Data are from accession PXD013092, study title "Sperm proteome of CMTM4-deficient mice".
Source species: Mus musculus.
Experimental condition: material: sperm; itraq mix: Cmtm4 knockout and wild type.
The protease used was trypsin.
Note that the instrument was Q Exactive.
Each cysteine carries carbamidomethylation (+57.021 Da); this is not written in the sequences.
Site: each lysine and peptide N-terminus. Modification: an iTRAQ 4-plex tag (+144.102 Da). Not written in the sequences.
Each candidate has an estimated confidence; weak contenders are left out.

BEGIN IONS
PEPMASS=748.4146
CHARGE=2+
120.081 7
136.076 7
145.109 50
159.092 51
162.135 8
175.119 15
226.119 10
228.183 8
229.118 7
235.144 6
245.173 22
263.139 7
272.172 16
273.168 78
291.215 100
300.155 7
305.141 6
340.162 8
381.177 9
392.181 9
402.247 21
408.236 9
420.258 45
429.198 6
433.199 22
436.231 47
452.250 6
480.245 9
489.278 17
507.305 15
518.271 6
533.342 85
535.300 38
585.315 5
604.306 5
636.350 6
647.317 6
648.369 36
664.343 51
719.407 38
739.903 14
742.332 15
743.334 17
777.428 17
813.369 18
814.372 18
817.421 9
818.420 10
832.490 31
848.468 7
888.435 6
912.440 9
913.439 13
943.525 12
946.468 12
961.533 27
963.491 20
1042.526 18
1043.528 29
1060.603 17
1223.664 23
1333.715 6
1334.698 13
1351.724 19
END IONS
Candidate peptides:
  QYVELADLEK, 0.99
Precursor mass error: -1.8 ppm
Explained intensity: 69%
Bond coverage: 9 of 9
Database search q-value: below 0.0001
Organism: Mus musculus
Measured neutral mass: 1494.815 Da
Order taken from the database: none
Assignments: y1 at 291.215; y3 at 533.342; b1 at 273.168; b4 at 664.343; tag ion at 145.109; b2 at 436.231; y2 at 420.258; y5 at 719.407; b3 at 535.300; y4 at 648.369; y6 at 832.490; y7 at 961.533; y9 at 1223.664; a1 at 245.173; y2-H2O at 402.247; b7 at 963.491; y8 at 1060.603; b5 at 777.428; a3 at 507.305; prec-NH3 2+ at 739.903; y7-H2O at 943.525; b7-NH3 at 946.468; a2 at 408.236; internal YVE at 392.181; b6 at 848.468; internal LAD at 300.155; imm Y at 136.076; internal YV at 263.139; internal VE at 229.118; b4-NH3 at 647.317; b3-NH3 at 518.271; a4 at 636.350; internal ELAD at 429.198; internal YV-CO at 235.144